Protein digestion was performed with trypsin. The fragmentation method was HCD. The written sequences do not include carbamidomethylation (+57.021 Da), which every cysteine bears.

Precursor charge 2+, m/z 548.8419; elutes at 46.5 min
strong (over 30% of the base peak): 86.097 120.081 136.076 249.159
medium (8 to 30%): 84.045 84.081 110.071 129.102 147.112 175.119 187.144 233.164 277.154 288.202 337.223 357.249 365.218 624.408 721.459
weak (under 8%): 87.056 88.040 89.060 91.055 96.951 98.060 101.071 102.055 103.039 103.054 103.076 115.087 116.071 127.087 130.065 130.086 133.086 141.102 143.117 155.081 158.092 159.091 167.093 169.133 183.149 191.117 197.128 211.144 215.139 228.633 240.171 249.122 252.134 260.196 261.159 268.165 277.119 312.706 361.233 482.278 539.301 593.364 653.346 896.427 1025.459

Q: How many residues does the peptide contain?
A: Peptide length = 10 residues.

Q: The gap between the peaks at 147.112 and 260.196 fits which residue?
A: The interval measures 113.084 and matches leucine or isoleucine (L/I), residue mass 113.084.

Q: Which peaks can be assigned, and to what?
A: y1 +K = 147.112, y2 +L = 260.196, y3 +P = 357.249, y6 +PGI = 624.408, y6²⁺ = 312.706, y7 +P = 721.459, y7²⁺ = 361.233, b2 +IY = 277.154, y1-H2O = 129.102, y1-NH3 = 130.086, a2 = 249.159, internal-PG-CO = 127.087, internal-PG = 155.081, internal-VP-CO = 169.133, internal-IP-CO = 183.149, internal-VP = 197.128, internal-IP = 211.144, internal-PPG = 252.134, internal-PGI = 268.165, internal-PPGI = 365.218, Imm-K-NH3 = 84.081, Imm-L/I = 86.097, Imm-Y = 136.076

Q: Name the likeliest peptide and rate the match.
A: IYVPPGIPLK - secure

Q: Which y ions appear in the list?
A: y1, y2, y3, y6 and y7.

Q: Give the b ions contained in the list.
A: b2.

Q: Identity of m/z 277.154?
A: Ion b2 is the peak at m/z 277.154: the first 2 residues (IY), charge 1+.